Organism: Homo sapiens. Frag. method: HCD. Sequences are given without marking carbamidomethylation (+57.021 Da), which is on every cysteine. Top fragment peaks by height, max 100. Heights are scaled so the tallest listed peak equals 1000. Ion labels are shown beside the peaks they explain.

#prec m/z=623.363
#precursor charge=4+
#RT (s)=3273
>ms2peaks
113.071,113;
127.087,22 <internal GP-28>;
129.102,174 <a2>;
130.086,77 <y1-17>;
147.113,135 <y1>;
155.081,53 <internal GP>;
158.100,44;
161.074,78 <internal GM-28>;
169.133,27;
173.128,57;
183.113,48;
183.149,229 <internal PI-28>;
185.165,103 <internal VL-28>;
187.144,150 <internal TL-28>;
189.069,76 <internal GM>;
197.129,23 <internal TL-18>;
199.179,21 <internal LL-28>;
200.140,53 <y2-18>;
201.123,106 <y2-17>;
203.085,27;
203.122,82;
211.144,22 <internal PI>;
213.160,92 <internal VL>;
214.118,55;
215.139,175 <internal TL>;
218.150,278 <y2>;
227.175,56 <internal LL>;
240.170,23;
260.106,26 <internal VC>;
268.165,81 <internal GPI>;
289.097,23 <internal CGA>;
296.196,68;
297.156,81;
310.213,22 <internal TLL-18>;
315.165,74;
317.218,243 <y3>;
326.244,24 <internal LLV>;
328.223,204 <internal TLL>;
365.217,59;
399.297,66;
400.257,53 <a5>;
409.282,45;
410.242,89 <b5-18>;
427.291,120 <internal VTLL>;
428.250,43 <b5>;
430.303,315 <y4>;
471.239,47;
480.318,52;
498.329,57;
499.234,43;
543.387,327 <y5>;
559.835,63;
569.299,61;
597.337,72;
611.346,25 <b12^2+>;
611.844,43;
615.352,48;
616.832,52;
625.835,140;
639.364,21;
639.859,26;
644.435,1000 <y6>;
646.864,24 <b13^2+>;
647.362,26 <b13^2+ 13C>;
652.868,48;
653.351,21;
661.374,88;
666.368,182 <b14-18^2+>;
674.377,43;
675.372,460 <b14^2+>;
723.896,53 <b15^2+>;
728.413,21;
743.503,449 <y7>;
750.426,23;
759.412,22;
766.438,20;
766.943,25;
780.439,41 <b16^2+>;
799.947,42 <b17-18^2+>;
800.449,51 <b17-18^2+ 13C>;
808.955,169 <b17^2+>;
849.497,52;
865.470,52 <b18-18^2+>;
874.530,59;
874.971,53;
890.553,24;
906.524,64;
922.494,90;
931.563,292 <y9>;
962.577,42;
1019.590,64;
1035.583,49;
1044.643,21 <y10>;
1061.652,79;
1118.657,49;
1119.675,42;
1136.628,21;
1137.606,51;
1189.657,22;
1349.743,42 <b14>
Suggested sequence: GVTLGHKVLVCGAGPIGMVTLLVAK
Estimated probability: 95%
Share of listed intensity explained: 71% | Bonds covered: 14 of 24 | Organism: Homo sapiens | Observed mass: 2489.423 Da | Stretches of unproven order: G1-G5, H6-G12